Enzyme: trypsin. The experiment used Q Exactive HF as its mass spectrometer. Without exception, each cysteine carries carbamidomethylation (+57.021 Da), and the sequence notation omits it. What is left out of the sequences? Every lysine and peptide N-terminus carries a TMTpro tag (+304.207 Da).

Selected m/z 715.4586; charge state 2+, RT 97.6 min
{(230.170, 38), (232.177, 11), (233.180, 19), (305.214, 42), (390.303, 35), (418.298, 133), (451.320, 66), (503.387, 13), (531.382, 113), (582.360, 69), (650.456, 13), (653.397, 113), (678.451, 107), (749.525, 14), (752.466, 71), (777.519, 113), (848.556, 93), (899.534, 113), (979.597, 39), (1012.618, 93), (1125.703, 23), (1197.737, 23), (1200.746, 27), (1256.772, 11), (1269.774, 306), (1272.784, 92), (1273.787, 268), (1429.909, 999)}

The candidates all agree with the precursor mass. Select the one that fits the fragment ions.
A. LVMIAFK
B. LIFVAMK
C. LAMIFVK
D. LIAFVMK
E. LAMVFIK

Option B: LIFVAMK. Totals of matched b and y ions: 4 for A, 12 for B, 4 for C, 8 for D and 4 for E.

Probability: 0.99
Assigned peaks: [(451.320, "y1"), (582.360, "y2"), (653.397, "y3"), (752.466, "y4"), (899.534, "y5"), (1012.618, "y6"), (418.298, "b1"), (531.382, "b2"), (678.451, "b3"), (777.519, "b4"), (848.556, "b5"), (979.597, "b6"), (390.303, "a1"), (503.387, "a2"), (650.456, "a3"), (749.525, "a4"), (1429.909, "precursor"), (305.214, "intact tag")]